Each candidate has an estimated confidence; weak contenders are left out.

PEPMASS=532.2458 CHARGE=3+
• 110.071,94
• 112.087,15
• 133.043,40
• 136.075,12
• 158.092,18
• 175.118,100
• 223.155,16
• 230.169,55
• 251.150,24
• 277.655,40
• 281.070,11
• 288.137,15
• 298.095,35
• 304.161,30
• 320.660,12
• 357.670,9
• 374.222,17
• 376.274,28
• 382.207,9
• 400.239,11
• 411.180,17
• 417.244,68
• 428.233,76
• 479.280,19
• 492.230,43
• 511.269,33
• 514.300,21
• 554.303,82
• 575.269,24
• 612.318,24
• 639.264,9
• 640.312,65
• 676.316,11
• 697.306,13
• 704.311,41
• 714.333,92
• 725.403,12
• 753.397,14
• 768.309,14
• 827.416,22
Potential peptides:
  (tmt)-M(ox)DM(ox)ELC(cam)HLER (99%)
Mods: a TMT 6/10/11-plex tag on the N-terminus, oxidation on M1, oxidation on M3 and carbamidomethylation on C6; Formula: C61[13C]4H108N17[15N]O22S3; Intensity explained: 76%; Bond coverage: 8 of 9; Observed mass: 1593.716 Da; Order taken from the database: M1-D2
What each peak is: 110.07 is immonium H; 112.09 is immonium R-NH3; 133.04 is immonium C(cam); 158.09 is y1-NH3; 175.12 is y1; 223.16 is internal-HL-CO; 230.17 is intact tag; 251.15 is internal-HL; 277.66 is y4 2+; 298.10 is internal-C(cam)H; 304.16 is y2; 357.67 is y5 2+; 411.18 is internal-LC(cam)H; 417.24 is y3; 428.23 is b2-CH4SO; 492.23 is b2; 554.30 is y4; 575.27 is b3-CH4SO; 639.26 is b3; 697.31 is y5-NH3; 704.31 is b4-CH4SO; 714.33 is y5; 768.31 is b4; 827.42 is y6

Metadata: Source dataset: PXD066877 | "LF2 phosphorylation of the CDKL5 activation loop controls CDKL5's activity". In terms of species, the sample is from Chlamydomonas reinhardtii. Experimental condition: method: TMT 6-plex, Q Exactive Plus. Protease: trypsin. Dissociation method: HCD.